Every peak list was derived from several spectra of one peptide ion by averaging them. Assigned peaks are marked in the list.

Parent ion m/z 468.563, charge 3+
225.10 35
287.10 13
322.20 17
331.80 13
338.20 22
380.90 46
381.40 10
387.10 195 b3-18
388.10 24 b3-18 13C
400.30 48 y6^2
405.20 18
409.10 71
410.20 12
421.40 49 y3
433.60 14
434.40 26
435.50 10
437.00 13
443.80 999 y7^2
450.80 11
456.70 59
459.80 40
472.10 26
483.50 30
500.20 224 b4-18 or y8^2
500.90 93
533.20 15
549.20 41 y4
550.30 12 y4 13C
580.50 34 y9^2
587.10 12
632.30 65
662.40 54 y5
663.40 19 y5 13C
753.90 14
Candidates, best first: {"EDC[+57.0215]ISHIQVFR": "firm"}
Formula: C60H94N18O19S | Matched intensity: 71% | Backbone bonds with an ion: 6 of 10 | Taxon: Schizosaccharomyces pombe | Order not fixed by the main ion series: E1-D2, C3-I4, V9-R11

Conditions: The origin of the sample is Schizosaccharomyces pombe. Frag. method: CID. Expect fragment mass errors of up to 0.5 m/z.